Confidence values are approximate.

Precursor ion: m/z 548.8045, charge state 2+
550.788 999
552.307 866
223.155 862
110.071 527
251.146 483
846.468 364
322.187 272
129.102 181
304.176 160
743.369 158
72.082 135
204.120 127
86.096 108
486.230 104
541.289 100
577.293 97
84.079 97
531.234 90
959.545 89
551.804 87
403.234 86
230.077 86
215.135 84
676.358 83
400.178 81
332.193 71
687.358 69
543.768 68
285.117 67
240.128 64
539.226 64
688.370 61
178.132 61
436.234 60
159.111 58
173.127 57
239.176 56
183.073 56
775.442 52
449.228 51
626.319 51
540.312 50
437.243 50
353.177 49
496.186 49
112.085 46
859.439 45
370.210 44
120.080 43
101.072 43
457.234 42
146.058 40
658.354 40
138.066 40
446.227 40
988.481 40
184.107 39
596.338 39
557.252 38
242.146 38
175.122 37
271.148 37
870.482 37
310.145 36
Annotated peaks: 332.19 [y4], 577.29 [y7 +GST], 676.36 [y8 +V], 775.44 [y9 +V], 846.47 [y10 +A], 959.55 [y11 +I], 251.15 [b2 +HI], 322.19 [b3 +A], 129.10 [y1-H2O], 658.35 [y8-H2O], 304.18 [b3-H2O], 223.16 [a2], 72.08 [Imm-V], 84.08 [Imm-K-NH3], 86.10 [Imm-L/I], 110.07 [Imm-H]
Call: HIAVVGSTGAGK - 99%
Modified residues: none
Chemical formula: C47H81N15O15
Calculated mass: 1095.6037 Da
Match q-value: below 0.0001
Species: Pseudomonas putida

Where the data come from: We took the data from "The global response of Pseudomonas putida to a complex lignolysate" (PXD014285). The sample is from Pseudomonas putida KT2440. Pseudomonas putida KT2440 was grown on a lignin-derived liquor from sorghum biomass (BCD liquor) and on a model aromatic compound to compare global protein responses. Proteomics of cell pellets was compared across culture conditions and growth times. The sample: strain: KT2440; material: cell pellet; time: 10 hours. Digestion: trypsin. Tandem mass spectra were obtained on 6550 iFunnel Q-TOF LC/MS.